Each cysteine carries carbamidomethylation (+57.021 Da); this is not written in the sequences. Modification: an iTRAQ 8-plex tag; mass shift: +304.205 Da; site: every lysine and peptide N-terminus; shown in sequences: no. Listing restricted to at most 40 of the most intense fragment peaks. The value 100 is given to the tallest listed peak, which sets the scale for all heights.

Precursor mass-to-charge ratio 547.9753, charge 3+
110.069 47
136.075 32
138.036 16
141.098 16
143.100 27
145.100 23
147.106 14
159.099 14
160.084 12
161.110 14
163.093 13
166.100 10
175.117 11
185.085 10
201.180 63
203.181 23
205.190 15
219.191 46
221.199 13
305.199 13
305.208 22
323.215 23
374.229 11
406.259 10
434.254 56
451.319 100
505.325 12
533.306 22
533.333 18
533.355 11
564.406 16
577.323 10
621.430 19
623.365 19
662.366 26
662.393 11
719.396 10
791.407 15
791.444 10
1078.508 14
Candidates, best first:
1) EVEEETGIK (secure, 99%)
Modified residues: only the fixed ones
Molecular formula: C57[13C]14H120N16[15N]2O25
Calculated mass: 1640.9082 Da
Share of listed intensity explained: 33%
Backbone bonds with an ion: 7 of 8
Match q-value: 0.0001
Precursor neutral mass: 1640.904 Da
Marked peaks:
406.259 → a1
434.254 → b1
451.319 → y1
505.325 → a2
533.333 → b2
564.406 → y2
621.430 → y3
662.366 → b3
791.407 → b4
1078.508 → b7

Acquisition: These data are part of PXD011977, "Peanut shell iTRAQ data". Organism of origin: Arachis hypogaea. Recorded for this sample: run type: fraction series; material: shell; extract: high-pH reversed-phase peptide fraction; itraq channels: mixed treatment conditions. The proteins underwent trypsin digestion. The peptides were measured on TripleTOF 5600.